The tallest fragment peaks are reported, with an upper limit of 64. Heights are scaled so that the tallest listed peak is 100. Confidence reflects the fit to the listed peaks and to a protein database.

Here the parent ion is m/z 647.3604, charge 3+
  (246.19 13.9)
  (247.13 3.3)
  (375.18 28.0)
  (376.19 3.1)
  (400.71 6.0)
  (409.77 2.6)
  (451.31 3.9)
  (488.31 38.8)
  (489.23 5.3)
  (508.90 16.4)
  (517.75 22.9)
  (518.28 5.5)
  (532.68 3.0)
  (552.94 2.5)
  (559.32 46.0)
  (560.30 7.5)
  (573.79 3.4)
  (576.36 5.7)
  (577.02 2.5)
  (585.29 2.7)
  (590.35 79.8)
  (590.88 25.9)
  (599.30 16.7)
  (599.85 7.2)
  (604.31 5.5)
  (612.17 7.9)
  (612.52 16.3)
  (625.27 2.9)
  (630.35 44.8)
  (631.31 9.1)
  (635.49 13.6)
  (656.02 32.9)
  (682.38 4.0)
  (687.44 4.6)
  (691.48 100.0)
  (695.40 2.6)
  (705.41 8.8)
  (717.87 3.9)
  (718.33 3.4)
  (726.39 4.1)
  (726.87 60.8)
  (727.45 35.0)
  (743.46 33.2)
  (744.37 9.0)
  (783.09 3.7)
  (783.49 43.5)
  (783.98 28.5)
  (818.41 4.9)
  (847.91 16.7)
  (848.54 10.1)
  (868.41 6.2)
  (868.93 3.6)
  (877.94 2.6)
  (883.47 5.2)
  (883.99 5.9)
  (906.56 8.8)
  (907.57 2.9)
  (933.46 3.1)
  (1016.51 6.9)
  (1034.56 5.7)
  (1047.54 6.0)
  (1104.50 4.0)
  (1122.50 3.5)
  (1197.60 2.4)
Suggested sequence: [TMTpro]-VEATLDTYLAAIEAR
Est. probability: 0.99
Backbone bonds with an ion: 12 of 14
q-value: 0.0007
Protein match: Transcriptional regulator, TetR family (KY5_0344, A0A291Q195)
Residues: 91-105
Organism: Streptomyces formicae
Precursor neutral mass: 1939.059 Da
Stretches of unproven order: V1-A3
Ions assigned:
  (246.19 13.9) (y2)
  (247.13 3.3) (?)
  (375.18 28.0) (y3)
  (376.19 3.1) (y3 isotope)
  (400.71 6.0) (?)
  (409.77 2.6) (?)
  (451.31 3.9) (?)
  (488.31 38.8) (y4)
  (489.23 5.3) (y4 isotope)
  (508.90 16.4) (b7-18^2+)
  (517.75 22.9) (b7^2+)
  (518.28 5.5) (?)
  (532.68 3.0) (?)
  (552.94 2.5) (?)
  (559.32 46.0) (y5)
  (560.30 7.5) (y5 isotope)
  (573.79 3.4) (?)
  (576.36 5.7) (a3)
  (577.02 2.5) (?)
  (585.29 2.7) (?)
  (590.35 79.8) (b8-18^2+)
  (590.88 25.9) (?)
  (599.30 16.7) (b8^2+)
  (599.85 7.2) (?)
  (604.31 5.5) (b3)
  (612.17 7.9) (?)
  (612.52 16.3) (?)
  (625.27 2.9) (?)
  (630.35 44.8) (y6)
  (631.31 9.1) (y6 isotope)
  (635.49 13.6) (?)
  (656.02 32.9) (b9^2+)
  (682.38 4.0) (b10-18^2+)
  (687.44 4.6) (b4-18)
  (691.48 100.0) (b10^2+)
  (695.40 2.6) (y13-18^2+)
  (705.41 8.8) (b4)
  (717.87 3.9) (b11-18^2+)
  (718.33 3.4) (?)
  (726.39 4.1) (?)
  (726.87 60.8) (b11^2+)
  (727.45 35.0) (?)
  (743.46 33.2) (y7)
  (744.37 9.0) (y7 isotope)
  (783.09 3.7) (?)
  (783.49 43.5) (b12^2+)
  (783.98 28.5) (?)
  (818.41 4.9) (b5)
  (847.91 16.7) (b13^2+)
  (848.54 10.1) (?)
  (868.41 6.2) (?)
  (868.93 3.6) (?)
  (877.94 2.6) (?)
  (883.47 5.2) (b14^2+)
  (883.99 5.9) (?)
  (906.56 8.8) (y8)
  (907.57 2.9) (y8 isotope)
  (933.46 3.1) (b6)
  (1016.51 6.9) (?)
  (1034.56 5.7) (b7)
  (1047.54 6.0) (?)
  (1104.50 4.0) (?)
  (1122.50 3.5) (y10)
  (1197.60 2.4) (b8)

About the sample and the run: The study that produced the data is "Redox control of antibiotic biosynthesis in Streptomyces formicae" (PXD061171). The sample comes from Streptomyces formicae. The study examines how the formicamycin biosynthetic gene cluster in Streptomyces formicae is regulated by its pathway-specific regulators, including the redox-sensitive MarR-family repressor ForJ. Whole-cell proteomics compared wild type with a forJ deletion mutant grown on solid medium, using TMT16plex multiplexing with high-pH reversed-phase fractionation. Proteins were subjected to digestion with trypsin. The measurements used Orbitrap Eclipse as the mass spectrometer and CID for fragmentation. Fragment tolerance: 0.5 m/z.